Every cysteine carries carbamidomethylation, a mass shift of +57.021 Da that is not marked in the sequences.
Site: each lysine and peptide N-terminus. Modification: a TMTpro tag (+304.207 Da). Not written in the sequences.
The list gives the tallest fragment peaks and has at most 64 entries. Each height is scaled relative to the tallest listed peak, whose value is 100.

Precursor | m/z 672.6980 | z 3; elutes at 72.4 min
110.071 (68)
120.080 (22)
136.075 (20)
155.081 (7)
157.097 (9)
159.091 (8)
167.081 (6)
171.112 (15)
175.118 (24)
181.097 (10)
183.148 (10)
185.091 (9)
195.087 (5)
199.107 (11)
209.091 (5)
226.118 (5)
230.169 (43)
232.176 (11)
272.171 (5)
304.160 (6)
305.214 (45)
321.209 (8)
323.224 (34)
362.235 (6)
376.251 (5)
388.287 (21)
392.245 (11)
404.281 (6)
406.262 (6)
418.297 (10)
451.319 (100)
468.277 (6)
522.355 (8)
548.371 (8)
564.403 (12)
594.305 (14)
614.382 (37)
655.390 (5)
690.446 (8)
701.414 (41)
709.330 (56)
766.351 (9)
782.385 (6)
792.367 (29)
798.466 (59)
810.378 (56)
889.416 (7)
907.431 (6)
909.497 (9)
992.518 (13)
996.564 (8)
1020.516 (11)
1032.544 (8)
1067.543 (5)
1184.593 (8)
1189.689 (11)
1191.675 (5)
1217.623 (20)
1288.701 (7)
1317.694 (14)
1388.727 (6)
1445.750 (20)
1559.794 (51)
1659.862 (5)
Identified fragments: immonium Y at 136.075 | int(PS-CO) at 157.097 | int(PS-H2O) at 167.081 | int(TP-CO) at 171.112 | int(TP-H2O) at 181.097 | int(PS) at 185.091 | int(TP) at 199.107 | tag ion at 305.214 | b1 at 392.245 | y1 at 451.319 | b3 at 594.305 | y2 at 614.382 | y3 at 701.414 | b4 at 709.330 | a5 at 782.385 | b5-H2O at 792.367 | y4 at 798.466 | b5 at 810.378 | b6-H2O at 889.416 | b6 at 907.431 | a7 at 992.518 | y6 at 996.564 | b7 at 1020.516
Likeliest peptide: SSDDTPLPTPSYK
Conf.: near certain, 99%
Modified residues: only the fixed ones
Calculated mass: 2015.0708 Da
Mass error: +0.7 ppm
Matched intensity: 52%
Bond coverage: 10 of 12
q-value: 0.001
Measured neutral mass: 2015.072 Da
Residues whose order the peaks leave open: S2-D3, P8-T9

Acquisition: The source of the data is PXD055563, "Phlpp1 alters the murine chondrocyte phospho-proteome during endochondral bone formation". The sample comes from Mus musculus. Experimental condition: material: chondrocytes; extract: total protein (unenriched); fraction: 12. Enzymatic digestion was performed using trypsin. Data acquired on Orbitrap Fusion Lumos.